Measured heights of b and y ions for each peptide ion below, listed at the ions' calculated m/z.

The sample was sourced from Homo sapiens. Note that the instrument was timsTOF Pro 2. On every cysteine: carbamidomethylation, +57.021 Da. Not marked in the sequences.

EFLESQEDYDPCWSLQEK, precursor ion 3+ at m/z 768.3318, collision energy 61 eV
  276.155 <44> <y2>
  277.118 <34> <b2>
  404.214 <68> <y3>
  517.298 <51> <y4>
  519.245 <37> <b4>
  524.250 <50> <y8++>
  604.330 <54> <y5>
  790.409 <32> <y6>
  863.378 <18> <b7>
  950.440 <26> <y7>
  1047.493 <38> <y8>
  1162.520 <100> <y9>

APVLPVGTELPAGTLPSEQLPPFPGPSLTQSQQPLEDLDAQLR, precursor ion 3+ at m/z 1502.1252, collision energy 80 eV
  268.166 <55> <b3>
  416.262 <78> <y3>
  602.326 <59> <y5>
  715.410 <10> <y6>
  830.437 <25> <y7>
  871.439 <83> <y15++>
  977.567 <77> <b10>
  1097.061 <48> <y20++>
  1169.616 <41> <y10>
  1267.648 <100> <y23++>
  1680.359 <48> <y31++>
  1971.080 <24> <b20>

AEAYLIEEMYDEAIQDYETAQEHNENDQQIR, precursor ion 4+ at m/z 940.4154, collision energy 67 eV
  201.087 <36> <b2>
  272.124 <30> <b3>
  416.262 <35> <y3>
  435.187 <51> <b4>
  544.320 <23> <y4>
  548.271 <48> <b5>
  577.271 <15> <y9++>
  659.347 <21> <y5>
  661.356 <16> <b6>
  741.340 <63> <y12++>
  773.390 <28> <y6>
  790.398 <28> <b7>
  791.864 <100> <y13++>
  902.433 <31> <y7>
  919.441 <5> <b8>
  937.917 <37> <y15++>
  995.430 <45> <y16++>
  1016.476 <18> <y8>
  1050.481 <23> <b9>
  1116.002 <32> <y18++>
  1151.520 <34> <y19++>
  1153.534 <26> <y9>
  1282.577 <27> <y10>
  1328.572 <25> <b11>
  1355.087 <32> <y22++>
  1528.651 <21> <b13>
  1549.649 <38> <y25++>

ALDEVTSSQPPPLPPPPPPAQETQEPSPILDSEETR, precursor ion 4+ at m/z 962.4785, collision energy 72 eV
  276.167 <80> <y2>
  300.155 <40> <b3>
  311.146 <49> <y5++>
  405.209 <49> <y3>
  425.201 <38> <y7++>
  429.198 <50> <b4>
  528.266 <37> <b5>
  530.269 <71> <y9++>
  534.252 <34> <y4>
  573.786 <80> <y10++>
  621.284 <100> <y5>
  622.312 <54> <y11++>
  629.314 <47> <b6>
  716.346 <41> <b7>
  736.311 <62> <y6>
  801.386 <33> <y14++>
  803.378 <41> <b8>
  849.395 <51> <y7>
  931.437 <77> <b9>
  962.479 <31> <y8>
  1028.490 <28> <b10>
  1059.532 <94> <y9>
  1062.508 <40> <y19++>
  1111.035 <6> <y20++>
  1125.542 <34> <b11>
  1146.564 <65> <y10>
  1159.561 <59> <y21++>
  1208.087 <50> <y22++>
  1222.595 <40> <b12>
  1243.616 <65> <y11>
  1256.614 <55> <y23++>
  1335.679 <6> <b13>
  1372.659 <27> <y12>
  1432.732 <33> <b14>
  1500.718 <27> <y13>
  1601.765 <6> <y14>
  1730.808 <19> <y15>
  1858.866 <6> <y16>

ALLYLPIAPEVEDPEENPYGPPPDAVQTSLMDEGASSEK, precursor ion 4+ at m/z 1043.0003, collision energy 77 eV
  276.155 <100> <y2>
  298.213 <64> <b3>
  363.187 <57> <y3>
  450.219 <36> <y4>
  461.276 <35> <b4>
  521.257 <24> <y5>
  533.740 <59> <y10++>
  574.360 <46> <b5>
  578.278 <31> <y6>
  671.413 <43> <b6>
  707.321 <17> <y7>
  741.343 <51> <y14++>
  822.348 <41> <y8>
  834.375 <67> <y16++>
  855.534 <46> <b8>
  931.428 <54> <y18++>
  953.388 <22> <y9>
  979.954 <72> <y19++>
  1008.465 <58> <y20++>
  1066.472 <21> <y10>
  1081.629 <44> <b10>
  1138.523 <54> <y22++>
  1153.504 <42> <y11>
  1254.552 <44> <y12>
  1424.767 <8> <b13>
  1481.679 <37> <y14>
  1552.716 <18> <y15>
  1667.743 <19> <y16>
  1764.796 <10> <y17>

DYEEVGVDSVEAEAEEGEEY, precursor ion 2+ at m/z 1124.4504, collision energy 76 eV
  182.081 <24> <y1>
  279.098 <85> <b2>
  311.124 <31> <y2>
  408.140 <100> <b3>
  497.188 <35> <y4>
  537.183 <76> <b4>
  626.230 <26> <y5>
  636.251 <44> <b5>
  693.273 <61> <b6>
  755.273 <15> <y6>
  792.341 <37> <b7>
  826.310 <18> <y7>
  907.368 <28> <b8>
  955.353 <21> <y8>
  994.400 <19> <b9>
  1026.390 <23> <y9>
  1093.468 <15> <b10>
  1155.432 <14> <y10>
  1222.511 <19> <b11>
  1293.548 <4> <b12>
  1341.533 <4> <y12>
  1422.591 <21> <b13>
  1456.560 <16> <y13>
  1493.628 <47> <b14>
  1555.628 <27> <y14>
  1612.650 <13> <y15>
  1622.670 <10> <b15>
  1711.718 <22> <y16>
  1751.713 <23> <b16>
  1840.761 <8> <y17>
  1937.777 <18> <b18>

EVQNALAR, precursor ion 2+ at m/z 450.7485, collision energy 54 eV
  175.119 <9> <y1>
  229.118 <6> <b2>
  246.156 <5> <y2>
  357.177 <3> <b3>
  542.257 <4> <b5>
  544.320 <4> <y5>
  655.341 <2> <b6>
  672.379 <100> <y6>

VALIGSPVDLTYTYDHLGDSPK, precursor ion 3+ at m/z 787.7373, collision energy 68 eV
  244.166 <69> <y2>
  284.197 <65> <b3>
  331.198 <100> <y3>
  454.302 <58> <b5>
  503.246 <76> <y5>
  516.243 <86> <y9++>
  616.330 <85> <y6>
  698.823 <95> <y12++>
  753.389 <75> <y7>
  755.365 <70> <y13++>
  868.416 <24> <y8>
  910.939 <85> <y16++>
  954.455 <31> <y17++>
  982.965 <67> <y18++>
  1031.479 <36> <y9>
  1132.527 <60> <y10>
  1295.590 <62> <y11>
  1396.638 <61> <y12>
  1624.749 <54> <y14>
  1723.817 <30> <y15>

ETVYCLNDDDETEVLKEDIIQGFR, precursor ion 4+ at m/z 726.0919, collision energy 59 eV
  175.119 <17> <y1>
  231.098 <38> <b2>
  322.187 <23> <y2>
  330.166 <99> <b3>
  379.209 <36> <y3>
  489.256 <28> <y8++>
  493.229 <35> <b4>
  507.267 <60> <y4>
  553.304 <44> <y9++>
  609.846 <34> <y10++>
  620.352 <100> <y5>
  653.260 <40> <b5>
  659.380 <51> <y11++>
  723.901 <34> <y12++>
  733.436 <31> <y6>
  766.344 <35> <b6>
  774.425 <38> <y13++>
  838.946 <40> <y14++>
  848.462 <46> <y7>
  896.460 <32> <y15++>
  953.973 <30> <y16++>
  977.505 <71> <y8>
  1011.487 <35> <y17++>
  1068.508 <43> <y18++>
  1105.600 <31> <y9>
  1125.050 <27> <y19++>
  1218.684 <38> <y10>
  1225.468 <17> <b10>
  1317.753 <31> <y11>
  1676.885 <6> <y14>